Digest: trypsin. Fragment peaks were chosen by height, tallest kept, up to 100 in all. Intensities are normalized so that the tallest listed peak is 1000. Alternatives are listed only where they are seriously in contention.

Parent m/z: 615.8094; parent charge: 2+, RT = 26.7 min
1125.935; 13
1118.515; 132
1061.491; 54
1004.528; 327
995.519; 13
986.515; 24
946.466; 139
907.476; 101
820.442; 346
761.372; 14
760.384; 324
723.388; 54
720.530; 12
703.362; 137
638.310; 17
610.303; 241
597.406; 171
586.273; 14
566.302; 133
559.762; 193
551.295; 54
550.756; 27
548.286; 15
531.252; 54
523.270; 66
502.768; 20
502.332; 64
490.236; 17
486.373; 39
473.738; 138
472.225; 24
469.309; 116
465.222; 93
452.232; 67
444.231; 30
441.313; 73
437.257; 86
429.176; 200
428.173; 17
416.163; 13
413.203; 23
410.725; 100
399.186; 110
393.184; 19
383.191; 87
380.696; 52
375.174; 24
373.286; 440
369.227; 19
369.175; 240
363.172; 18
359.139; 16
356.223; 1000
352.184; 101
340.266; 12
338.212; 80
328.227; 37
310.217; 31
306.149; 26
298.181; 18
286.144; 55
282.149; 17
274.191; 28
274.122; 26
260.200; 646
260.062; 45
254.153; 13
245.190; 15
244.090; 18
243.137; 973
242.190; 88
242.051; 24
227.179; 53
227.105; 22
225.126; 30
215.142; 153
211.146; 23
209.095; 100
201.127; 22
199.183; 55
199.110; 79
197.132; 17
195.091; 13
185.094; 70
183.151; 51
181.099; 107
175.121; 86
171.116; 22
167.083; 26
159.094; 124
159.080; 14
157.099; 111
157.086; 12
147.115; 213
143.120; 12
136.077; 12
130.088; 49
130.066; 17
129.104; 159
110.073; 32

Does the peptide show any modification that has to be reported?
No modifications to list.

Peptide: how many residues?
It has 12 residues.

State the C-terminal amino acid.
R (arginine).

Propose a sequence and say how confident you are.
EPPSPLSAGGYR - very high, 99%

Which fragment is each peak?
imm. Y = 136.077 | y1 = 175.121 | a2 = 199.110 | b2-H2O = 209.095 | b2 = 227.105 | b3-H2O = 306.149 | b4-H2O = 393.184 | y8^2+ = 410.725 | y4 = 452.232 | b5-H2O = 490.236 | y10^2+ = 502.768 | y5 = 523.270 | y11^2+ = 551.295 | y6 = 610.303 | y7 = 723.388 | y8 = 820.442 | y9 = 907.476 | y10-H2O = 986.515 | y10 = 1004.528

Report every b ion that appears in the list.
b2.

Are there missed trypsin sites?
No missed cleavages.

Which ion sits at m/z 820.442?
The peak at m/z 820.442 comes from y8, that is, the last 8 residues (PLSAGGYR), charge 1+.